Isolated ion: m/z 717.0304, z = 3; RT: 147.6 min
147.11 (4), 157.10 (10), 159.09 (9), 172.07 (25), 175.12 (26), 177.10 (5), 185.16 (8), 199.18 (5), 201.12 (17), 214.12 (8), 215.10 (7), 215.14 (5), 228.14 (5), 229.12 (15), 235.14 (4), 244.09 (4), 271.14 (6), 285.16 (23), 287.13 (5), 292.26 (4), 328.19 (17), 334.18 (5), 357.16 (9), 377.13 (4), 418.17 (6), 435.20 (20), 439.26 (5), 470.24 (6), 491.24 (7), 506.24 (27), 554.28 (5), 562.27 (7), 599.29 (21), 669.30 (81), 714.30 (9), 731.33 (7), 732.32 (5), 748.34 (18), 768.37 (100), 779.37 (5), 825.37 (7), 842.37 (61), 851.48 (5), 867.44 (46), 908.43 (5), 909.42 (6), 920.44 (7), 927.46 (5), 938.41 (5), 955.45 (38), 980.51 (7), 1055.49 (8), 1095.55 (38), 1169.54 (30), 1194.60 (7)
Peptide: C(+57.02)PVLEDQLVDLVVYAMER - 99%
Modifications: carbamidomethylation on C1
Molecular formula: C94H153N23O30S2
Intensity explained: 73%
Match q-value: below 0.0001
Organism: Homo sapiens
Stretches of unproven order: C1-V3, M16-E17
Fragment annotation:
147.11 4 ?
157.10 10 ?
159.09 9 ?
172.07 25 ?
175.12 26 y1
177.10 5 ?
185.16 8 ?
199.18 5 ?
201.12 17 internal-DL-CO
214.12 8 ?
215.10 7 internal-VD
215.14 5 ?
228.14 5 ?
229.12 15 internal-DL
235.14 4 ?
244.09 4 internal-DQ
271.14 6 ?
285.16 23 ?
287.13 5 y2-NH3
292.26 4 ?
328.19 17 internal-LVD
334.18 5 internal-VYA
357.16 9 b3
377.13 4 ?
418.17 6 y3-NH3
435.20 20 y3
439.26 5 internal-PVLE
470.24 6 b4
491.24 7 ?
506.24 27 y4
554.28 5 internal-PVLED
562.27 7 ?
599.29 21 b5
669.30 81 y5
714.30 9 b6
731.33 7 ?
732.32 5 ?
748.34 18 ?
768.37 100 y6
779.37 5 ?
825.37 7 ?
842.37 61 b7
851.48 5 ?
867.44 46 y7
908.43 5 ?
909.42 6 ?
920.44 7 ?
927.46 5 a8
938.41 5 ?
955.45 38 b8
980.51 7 y8
1055.49 8 ?
1095.55 38 y9
1169.54 30 b10
1194.60 7 ?

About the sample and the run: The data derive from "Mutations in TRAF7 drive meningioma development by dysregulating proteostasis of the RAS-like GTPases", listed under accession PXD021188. The sample was sourced from Homo sapiens. Digest: trypsin. What were the spectra measured on? Q Exactive HF.